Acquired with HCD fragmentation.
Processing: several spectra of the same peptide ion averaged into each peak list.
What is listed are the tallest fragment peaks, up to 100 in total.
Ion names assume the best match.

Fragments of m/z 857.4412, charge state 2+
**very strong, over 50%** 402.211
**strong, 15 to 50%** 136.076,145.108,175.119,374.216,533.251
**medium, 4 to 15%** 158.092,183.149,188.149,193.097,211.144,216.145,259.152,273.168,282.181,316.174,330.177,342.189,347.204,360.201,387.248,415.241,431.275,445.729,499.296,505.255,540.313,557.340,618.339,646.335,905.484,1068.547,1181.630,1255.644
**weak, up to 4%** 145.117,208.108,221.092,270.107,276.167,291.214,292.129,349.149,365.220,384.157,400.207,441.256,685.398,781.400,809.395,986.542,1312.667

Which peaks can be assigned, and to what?
- y(1), 175.119
- y(2), 276.167
- y(3), 347.204
- y(5), 557.340
- y(6), 685.398
- y(8), 905.484
- y(9), 1068.547
- y(10), 1181.630
- y(11), 1312.667
- b(1), 216.145
- b(2), 273.168
- b(3), 402.211
- b(4), 533.251
- b(5), 646.335
- b(6), 809.395
- y(1)-NH3, 158.092
- y(3)-NH3, 330.177
- y(5)-NH3, 540.313
- a(1), 188.149
- a(3), 374.216
- a(4), 505.255
- a(5), 618.339
- a(6), 781.400
- internal PL-CO, 183.149
- internal YG-CO, 193.097
- internal PL, 211.144
- internal YG, 221.092
- internal PLA, 282.181
- internal YQ, 292.129
- internal GYQ, 349.149
- internal YGY, 384.157
- imm. Y, 136.076
- tag ion, 145.108

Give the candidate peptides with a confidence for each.
[iTRAQ4plex]-AGEMLYGYQPLATR, almost certain, 99%